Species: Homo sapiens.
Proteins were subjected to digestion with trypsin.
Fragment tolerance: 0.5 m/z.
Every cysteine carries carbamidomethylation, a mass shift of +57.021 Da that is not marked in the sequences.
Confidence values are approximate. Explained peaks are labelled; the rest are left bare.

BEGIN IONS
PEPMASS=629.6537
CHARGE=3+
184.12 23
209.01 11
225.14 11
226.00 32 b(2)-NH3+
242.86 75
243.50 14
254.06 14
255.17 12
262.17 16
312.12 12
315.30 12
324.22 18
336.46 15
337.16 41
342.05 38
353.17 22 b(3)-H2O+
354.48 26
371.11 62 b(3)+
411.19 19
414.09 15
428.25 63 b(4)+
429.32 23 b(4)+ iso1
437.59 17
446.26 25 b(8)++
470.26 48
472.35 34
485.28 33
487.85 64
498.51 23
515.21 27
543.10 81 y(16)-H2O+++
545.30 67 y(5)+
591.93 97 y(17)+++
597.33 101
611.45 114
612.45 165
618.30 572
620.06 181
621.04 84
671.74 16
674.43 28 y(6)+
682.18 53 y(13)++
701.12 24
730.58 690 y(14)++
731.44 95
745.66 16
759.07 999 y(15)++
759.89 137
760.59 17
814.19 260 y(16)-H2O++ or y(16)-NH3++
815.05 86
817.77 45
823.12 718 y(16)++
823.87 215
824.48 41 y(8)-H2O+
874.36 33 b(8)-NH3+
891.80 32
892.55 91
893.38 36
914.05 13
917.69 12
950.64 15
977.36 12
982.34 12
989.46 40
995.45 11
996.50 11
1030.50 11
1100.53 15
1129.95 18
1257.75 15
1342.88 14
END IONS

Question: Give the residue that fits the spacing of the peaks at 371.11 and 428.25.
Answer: The residue matching the gap of 57.14 is glycine (G), residue mass 57.02.

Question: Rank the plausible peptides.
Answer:
#1 NQQGPPLRGPPAEGPESR	secure

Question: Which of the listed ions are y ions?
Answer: y5, y6, y13, y14, y15, y16 and y17.

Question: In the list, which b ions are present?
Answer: b3, b4 and b8.

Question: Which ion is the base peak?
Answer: Peak at m/z 759.07, assigned y(15)++: the last 15 residues (GPPLRGPPAEGPESR), charge 2+.

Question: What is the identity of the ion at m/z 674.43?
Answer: mz=674.43; ion=y(6)+; description=the last 6 residues (EGPESR), charge 1+